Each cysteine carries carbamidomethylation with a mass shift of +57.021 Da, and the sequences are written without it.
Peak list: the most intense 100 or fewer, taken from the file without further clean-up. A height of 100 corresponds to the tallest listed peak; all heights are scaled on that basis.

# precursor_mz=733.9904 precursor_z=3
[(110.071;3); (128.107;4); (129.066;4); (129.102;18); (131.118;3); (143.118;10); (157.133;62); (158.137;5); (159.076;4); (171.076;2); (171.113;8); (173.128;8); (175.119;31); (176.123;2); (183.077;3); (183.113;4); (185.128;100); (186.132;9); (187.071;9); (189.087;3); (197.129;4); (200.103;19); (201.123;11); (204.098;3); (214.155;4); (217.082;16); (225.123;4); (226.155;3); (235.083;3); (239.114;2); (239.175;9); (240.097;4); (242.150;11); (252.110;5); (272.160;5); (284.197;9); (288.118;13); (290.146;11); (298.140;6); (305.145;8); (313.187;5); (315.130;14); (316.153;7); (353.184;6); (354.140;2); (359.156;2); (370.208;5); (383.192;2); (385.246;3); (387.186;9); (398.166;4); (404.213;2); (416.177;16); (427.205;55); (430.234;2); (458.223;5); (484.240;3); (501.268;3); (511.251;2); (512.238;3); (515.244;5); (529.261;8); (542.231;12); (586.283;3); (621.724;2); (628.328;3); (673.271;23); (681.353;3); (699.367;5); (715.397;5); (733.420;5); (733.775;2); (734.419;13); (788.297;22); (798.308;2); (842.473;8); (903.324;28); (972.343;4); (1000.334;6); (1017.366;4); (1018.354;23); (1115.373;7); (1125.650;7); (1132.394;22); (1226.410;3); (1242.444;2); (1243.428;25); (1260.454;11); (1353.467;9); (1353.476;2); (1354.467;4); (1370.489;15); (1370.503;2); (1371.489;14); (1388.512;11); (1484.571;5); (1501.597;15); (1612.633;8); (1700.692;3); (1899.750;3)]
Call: IAVTDAQLQQNN(+0.98)DDMDHDR - 0.60; IAVTDAQLQQN(+0.98)NDDMDHDR - 0.40
Protein match: E1 ubiquitin-activating enzyme (LOC118269427, A0A2H1X2R9)
Location: 795-813
Precursor neutral mass: 2198.949 Da
Explained peaks (top candidate):
- imm. H, 110.071
- int AV-CO, 143.118
- a2, 157.133
- a2+i, 158.137
- int DA-CO, 159.076
- int AV, 171.113
- int VT-CO, 173.128
- y1, 175.119
- y1+i, 176.123
- int VT-H2O, 183.113
- b2, 185.128
- b2+i, 186.132
- int DA, 187.071
- int TD-CO, 189.087
- int AQ, 200.103
- int VT, 201.123
- int QL-CO, 214.155
- int TD, 217.082
- int QL, 242.150
- int AVT, 272.160
- b3, 284.197
- int TDA, 288.118
- y2, 290.146
- int VTD-H2O, 298.140
- int AQL, 313.187
- int DAQ, 315.130
- int VTD, 316.153
- int QLQ, 370.208
- b4, 385.246
- int AVTD, 387.186
- int TDAQ, 416.177
- y3, 427.205
- y4, 542.231
- y10-H2O(2+), 621.724
- y5, 673.271
- b7-H2O, 681.353
- b7, 699.367
- y6, 788.297
- y7, 903.324
- y8-H2O, 1000.334
- y8, 1018.354
- y9-NH3, 1115.373
- y9, 1132.394
- y10-H2O, 1242.444
- y10-NH3, 1243.428
- y10, 1260.454
- y11-H2O, 1370.503
- y11, 1388.512
- y12-NH3, 1484.571
- y12, 1501.597
- y13-NH3, 1612.633
- y14, 1700.692
- y16-NH3, 1899.750

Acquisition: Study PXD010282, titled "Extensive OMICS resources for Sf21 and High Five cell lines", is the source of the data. The study covers Spodoptera frugiperda and Trichoplusia ni. Conditions of this sample: strain: Sf21; material: cells; extract: tryptic peptides, high pH reversed-phase prefractionated; method: MaxQuant Andromeda peak list, HCD FTMS. The protease here was trypsin. Note that fragments of known charge are reported as if singly charged.